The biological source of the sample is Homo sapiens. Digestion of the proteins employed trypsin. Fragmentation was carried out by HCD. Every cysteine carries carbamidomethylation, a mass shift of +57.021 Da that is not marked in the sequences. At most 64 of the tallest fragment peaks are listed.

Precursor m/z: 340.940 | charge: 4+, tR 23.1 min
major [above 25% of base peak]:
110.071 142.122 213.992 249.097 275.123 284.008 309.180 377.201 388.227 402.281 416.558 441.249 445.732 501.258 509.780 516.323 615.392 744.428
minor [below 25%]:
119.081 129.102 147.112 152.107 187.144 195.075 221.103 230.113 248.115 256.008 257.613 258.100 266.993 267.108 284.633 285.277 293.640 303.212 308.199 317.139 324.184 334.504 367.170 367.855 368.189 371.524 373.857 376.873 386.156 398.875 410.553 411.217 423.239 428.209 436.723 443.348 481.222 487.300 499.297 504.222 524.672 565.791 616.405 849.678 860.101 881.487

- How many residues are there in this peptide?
  11 residues long.

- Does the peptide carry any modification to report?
  Nope.

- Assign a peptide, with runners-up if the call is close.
  LTQHHEVNVRK
Probability: 99%

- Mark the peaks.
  [(110.07, "immonium H"), (129.10, "y1-H2O"), (147.11, "y1"), (187.14, "a2"), (230.11, "int TQ"), (249.10, "int HE-H2O"), (267.11, "int HE"), (275.12, "int HH"), (303.21, "y2"), (308.20, "y5++"), (367.17, "int TQH"), (402.28, "y3"), (416.56, "y10+++"), (441.25, "y7++"), (499.30, "y4-NH3"), (501.26, "y8-NH3++"), (509.78, "y8++"), (516.32, "y4"), (615.39, "y5"), (744.43, "y6"), (881.49, "y7")]

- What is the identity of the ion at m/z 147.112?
  It is y1 at m/z 147.112: the last residue (K), charge 1+.

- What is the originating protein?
  Histone H1t (H1-6, P22492), residues 192 to 202.

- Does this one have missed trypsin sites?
  The number of missed sites is 1: after R10.

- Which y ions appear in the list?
  y1, y2, y3, y4, y5, y6, y7, y8 and y10.